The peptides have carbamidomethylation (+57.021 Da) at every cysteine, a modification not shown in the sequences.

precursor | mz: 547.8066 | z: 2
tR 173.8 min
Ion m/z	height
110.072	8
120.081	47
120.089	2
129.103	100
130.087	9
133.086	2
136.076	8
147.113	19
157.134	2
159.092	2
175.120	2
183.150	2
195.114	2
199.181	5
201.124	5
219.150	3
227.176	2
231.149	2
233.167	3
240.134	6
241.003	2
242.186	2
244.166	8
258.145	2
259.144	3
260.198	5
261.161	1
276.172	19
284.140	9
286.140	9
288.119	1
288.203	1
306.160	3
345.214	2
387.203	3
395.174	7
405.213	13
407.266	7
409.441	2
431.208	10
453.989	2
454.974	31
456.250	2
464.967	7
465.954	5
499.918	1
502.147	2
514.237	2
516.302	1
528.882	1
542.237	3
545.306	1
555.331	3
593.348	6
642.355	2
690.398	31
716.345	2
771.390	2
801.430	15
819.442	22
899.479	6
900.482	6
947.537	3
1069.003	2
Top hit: FKEPWFLK, probability 99%
Calculated mass: 1093.5961 Da
Error: +2.4 ppm
Bond coverage: 7 of 7
Peak assignments: 147.113: y1, 260.198: y2, 407.266: y3, 593.348: y4, 690.398: y5, 819.442: y6, 947.537: y7, 276.172: b2, 405.213: b3, 129.103: y1-H2O, 130.087: y1-NH3, 242.186: y2-H2O, 801.430: y6-H2O, 259.144: b2-NH3, 387.203: b3-H2O, 233.167: int FL-CO, 240.134: int KE-H2O, 258.145: int KE, 261.161: int FL, 284.140: int PW, 431.208: int PWF, 120.081: immonium F, 159.092: immonium W

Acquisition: The analysed material came from Homo sapiens. The sample: strain: HEK293T; material: cells; method: Q Exactive, data-dependent MS/MS. Cleavage enzyme: trypsin. Fragment ions were generated by HCD.